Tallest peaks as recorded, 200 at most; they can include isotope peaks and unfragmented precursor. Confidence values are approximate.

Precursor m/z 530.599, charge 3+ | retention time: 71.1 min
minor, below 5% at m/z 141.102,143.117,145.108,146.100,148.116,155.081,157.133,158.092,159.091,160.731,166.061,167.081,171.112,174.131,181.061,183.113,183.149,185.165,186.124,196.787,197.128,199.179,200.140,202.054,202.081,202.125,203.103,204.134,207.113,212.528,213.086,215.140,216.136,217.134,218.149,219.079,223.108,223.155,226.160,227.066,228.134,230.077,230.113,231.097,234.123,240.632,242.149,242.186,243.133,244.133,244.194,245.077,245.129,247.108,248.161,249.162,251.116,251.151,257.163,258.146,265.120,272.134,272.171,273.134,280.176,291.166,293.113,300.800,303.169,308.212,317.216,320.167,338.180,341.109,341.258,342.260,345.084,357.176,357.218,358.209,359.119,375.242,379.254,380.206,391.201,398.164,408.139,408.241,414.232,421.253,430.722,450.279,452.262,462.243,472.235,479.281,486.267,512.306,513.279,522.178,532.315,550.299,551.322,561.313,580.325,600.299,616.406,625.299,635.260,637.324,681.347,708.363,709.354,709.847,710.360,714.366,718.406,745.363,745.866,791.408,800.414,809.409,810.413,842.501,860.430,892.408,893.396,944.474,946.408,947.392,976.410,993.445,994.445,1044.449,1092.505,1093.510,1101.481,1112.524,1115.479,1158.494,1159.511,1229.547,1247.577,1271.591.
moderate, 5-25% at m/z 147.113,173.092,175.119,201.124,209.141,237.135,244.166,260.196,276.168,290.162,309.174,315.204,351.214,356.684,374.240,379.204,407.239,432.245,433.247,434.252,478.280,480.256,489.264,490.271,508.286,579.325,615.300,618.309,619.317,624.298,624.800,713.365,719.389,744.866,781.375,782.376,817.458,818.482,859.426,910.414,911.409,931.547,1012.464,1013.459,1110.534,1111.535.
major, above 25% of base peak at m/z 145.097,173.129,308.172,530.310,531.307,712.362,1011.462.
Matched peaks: 147.113 y1, 260.196 y2, 374.240 y3, 489.264 y4, 618.309 y5, 781.375 y6, 910.414 y7, 1011.462 y8, 1110.534 y9, 1247.577 y10, 624.298 y10++, 709.354 y12++, 744.866 y13++, 173.092 b2, 230.113 b3, 480.256 b5, 240.632 b5++, 579.325 b6, 290.162 b6++, 809.409 b8, 242.186 y2-H2O, 357.218 y3-NH3, 472.235 y4-NH3, 600.299 y5-H2O, 892.408 y7-H2O, 893.396 y7-NH3, 993.445 y8-H2O, 994.445 y8-NH3, 615.300 y10-H2O++, 155.081 b2-H2O, 462.243 b5-H2O, 561.313 b6-H2O, 791.408 b8-H2O, 145.097 a2, 452.262 a5, 143.117 int(GL-CO), 171.112 int(GL), 173.129 int(VT-CO), 183.113 int(VT-H2O), 200.140 int(NL-CO), 201.124 int(VT), 202.081 int(DN-CO), 203.103 int(TE-CO), 209.141 int(HV-CO), 213.086 int(TE-H2O), 223.155 int(LH-CO), 227.066 int(ED-H2O), 228.134 int(NL), 230.077 int(DN), 231.097 int(TE), 237.135 int(HV), 242.149 int(AGL), 245.077 int(ED), 251.151 int(LH), 265.120 int(EY-CO), 293.113 int(EY), 308.172 int(GLH), 338.180 int(HVT), 341.109 int(EDN-H2O), 359.119 int(EDN), 407.239 int(GLHV), 408.139 int(YED), 146.100 a2 isotope, 148.116 y1 isotope, 174.131 int(VT-CO) isotope, 202.125 int(VT) isotope, 309.174 int(GLH) isotope, 375.242 y3 isotope, 408.241 int(GLHV) isotope, 490.271 y4 isotope, 580.325 b6 isotope, 619.317 y5 isotope, 624.800 y10++ isotope, 625.299 y10++ 2nd isotope, 745.363 y13++ isotope, 745.866 y13++ 2nd isotope, 782.376 y6 isotope, 810.413 b8 isotope, 911.409 y7 isotope, 1012.464 y8 isotope, 1013.459 y8 2nd isotope, 1111.535 y9 isotope
Top candidate: TAGLHVTEYEDNLK
Match confidence: 99%
Mods: none
Elemental formula: C69H108N18O25
Monoisotopic mass: 1588.7733 Da
Matched intensity: 57%
Backbone bonds with an ion: 13 of 13
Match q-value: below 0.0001
Observed mass: 1588.775 Da
Residues the ladder does not order: none

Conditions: Material from Rattus norvegicus was analysed. Liver homogenized in sodium deoxycholate buffer, reduced/alkylated (TCEP, chloroacetamide), trypsin digested, SDB-RPS StageTip cleanup; nanoLC C18 120 min gradient, Q Exactive HF-X DDA top20 HCD positive mode; MaxQuant LFQ. Sample details: strain: Sprague-Dawley; material: liver; treatment: none (standard diet alone); dose: 0 mg/kg body weight; medium: standard diet; time: 12 weeks. Proteins were proteolysed with trypsin. Fragmentation technique: HCD.